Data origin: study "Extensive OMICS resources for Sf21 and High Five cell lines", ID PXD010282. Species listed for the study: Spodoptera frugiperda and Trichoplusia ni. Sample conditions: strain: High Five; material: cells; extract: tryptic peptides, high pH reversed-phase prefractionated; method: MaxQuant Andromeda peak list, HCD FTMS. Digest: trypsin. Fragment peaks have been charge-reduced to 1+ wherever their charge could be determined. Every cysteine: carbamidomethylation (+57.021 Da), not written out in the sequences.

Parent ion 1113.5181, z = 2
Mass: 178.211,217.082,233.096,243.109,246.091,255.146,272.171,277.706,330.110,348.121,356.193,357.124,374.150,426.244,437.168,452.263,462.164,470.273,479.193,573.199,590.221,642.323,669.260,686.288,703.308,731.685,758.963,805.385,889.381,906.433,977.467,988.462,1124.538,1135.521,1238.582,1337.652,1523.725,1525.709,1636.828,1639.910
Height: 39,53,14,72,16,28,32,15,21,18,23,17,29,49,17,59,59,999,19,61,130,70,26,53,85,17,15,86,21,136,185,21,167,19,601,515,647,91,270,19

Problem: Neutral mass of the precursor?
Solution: M = (m/z − 1.00728) × 2 = 2225.022 Da.

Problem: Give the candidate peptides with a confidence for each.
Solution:
1. DTMNQLWVNFATYGDPTPR (99%)

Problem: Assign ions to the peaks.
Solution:
y2	272.171
y4	470.273
y6	642.323
y7	805.385
y8	906.433
y9	977.467
y10	1124.538
y11	1238.582
y12	1337.652
y13	1523.725
y14	1636.828
b2	217.082
b3	348.121
b4	462.164
b5	590.221
b6	703.308
b7	889.381
b8	988.462
y2-17	255.146
y3-17	356.193
y4-18	452.263
b3-18	330.110
b5-17	573.199
b6-17	686.288
TM internal	233.096
NQ internal	243.109
MN internal	246.091
MNQ internal	374.150
TYGD internal	437.168

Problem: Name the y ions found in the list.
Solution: y2, y4, y6, y7, y8, y9, y10, y11, y12, y13 and y14.